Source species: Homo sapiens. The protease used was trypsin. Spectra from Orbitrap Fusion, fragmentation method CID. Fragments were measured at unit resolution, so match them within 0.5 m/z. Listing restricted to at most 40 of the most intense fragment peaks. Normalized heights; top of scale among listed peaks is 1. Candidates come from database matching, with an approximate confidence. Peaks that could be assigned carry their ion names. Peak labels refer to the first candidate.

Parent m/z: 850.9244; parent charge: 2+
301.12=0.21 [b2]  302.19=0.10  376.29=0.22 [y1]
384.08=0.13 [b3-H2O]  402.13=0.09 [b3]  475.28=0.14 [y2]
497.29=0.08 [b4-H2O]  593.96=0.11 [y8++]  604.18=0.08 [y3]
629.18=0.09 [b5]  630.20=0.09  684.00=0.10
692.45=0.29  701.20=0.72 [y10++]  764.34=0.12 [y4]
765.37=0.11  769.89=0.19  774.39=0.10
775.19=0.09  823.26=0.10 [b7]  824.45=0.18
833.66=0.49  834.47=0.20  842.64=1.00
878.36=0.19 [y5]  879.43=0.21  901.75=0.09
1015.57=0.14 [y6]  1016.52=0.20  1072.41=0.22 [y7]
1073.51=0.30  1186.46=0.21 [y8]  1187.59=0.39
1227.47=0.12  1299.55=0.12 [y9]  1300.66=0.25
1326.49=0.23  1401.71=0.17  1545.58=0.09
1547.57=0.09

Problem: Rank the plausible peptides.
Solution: YHTINGHNC(+57.02)EVK(+229.16)
Probability correct: 0.99

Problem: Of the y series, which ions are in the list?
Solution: y1, y2, y3, y4, y5, y6, y7, y8, y9 and y10.

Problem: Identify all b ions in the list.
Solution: b2, b3, b5 and b7.

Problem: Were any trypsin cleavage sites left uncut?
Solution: No missed sites.

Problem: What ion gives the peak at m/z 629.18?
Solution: The peak at m/z 629.18 belongs to b5, i.e. the first 5 residues (YHTIN), charge 1+.